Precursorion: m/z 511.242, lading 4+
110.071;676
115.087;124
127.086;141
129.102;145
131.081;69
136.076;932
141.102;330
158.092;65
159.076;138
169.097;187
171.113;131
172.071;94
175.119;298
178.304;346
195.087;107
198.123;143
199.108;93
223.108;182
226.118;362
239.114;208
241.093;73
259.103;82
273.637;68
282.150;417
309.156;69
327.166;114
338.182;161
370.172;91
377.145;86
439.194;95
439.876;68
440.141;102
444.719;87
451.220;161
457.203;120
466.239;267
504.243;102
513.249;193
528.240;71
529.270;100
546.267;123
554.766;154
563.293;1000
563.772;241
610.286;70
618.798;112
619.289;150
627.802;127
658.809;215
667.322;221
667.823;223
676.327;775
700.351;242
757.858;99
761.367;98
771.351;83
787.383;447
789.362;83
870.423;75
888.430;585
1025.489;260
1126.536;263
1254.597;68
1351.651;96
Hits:
1. APTGNSYPQTHTSHPQYR, probability 99%
Modifications: none | Intensity explained: 83% | Cleavages seen: 14 of 17 | Measured neutral mass: 2040.939 Da | Order not fixed by the main ion series: A1-P2, T3-G4, N5-S6
Ions assigned: immonium H 110.071 | int(TG-CO) 131.081 | immonium Y 136.076 | a2 141.102 | y1-NH3 158.092 | int(TG) 159.076 | b2 169.097 | int(PT-CO) 171.113 | int(GN) 172.071 | y1 175.119 | int(PQ-CO) 198.123 | int(PT) 199.108 | int(PQ) 226.118 | int(TH) 239.114 | int(GNS-H2O) 241.093 | int(GNS) 259.103 | y4-NH3(2+) 273.637 | y4(2+) 282.150 | b4-H2O 309.156 | b4 327.166 | y2 338.182 | int(PTGN) 370.172 | y7(2+) 444.719 | y11(3+) 451.220 | int(PTGNS) 457.203 | y3 466.239 | y8-H2O(2+) 504.243 | y8(2+) 513.249 | b6 528.240 | y4-NH3 546.267 | y9-H2O(2+) 554.766 | y4 563.293 | y9(2+) 563.772 | y10-H2O(2+) 618.798 | y10(2+) 627.802 | y11-H2O(2+) 667.322 | y11-H2O(2+) 13C 667.823 | y11(2+) 676.327 | y5 700.351 | y12(2+) 757.858 | y6 787.383 | y7-H2O 870.423 | y7 888.430 | y8 1025.489 | y9 1126.536 | y10 1254.597 | y11 1351.651

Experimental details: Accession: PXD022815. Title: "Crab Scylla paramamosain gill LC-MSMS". This sample is of Scylla paramamosain origin. Digestion: trypsin. Fragment spectra were generated by HCD and measured on Orbitrap Fusion Lumos.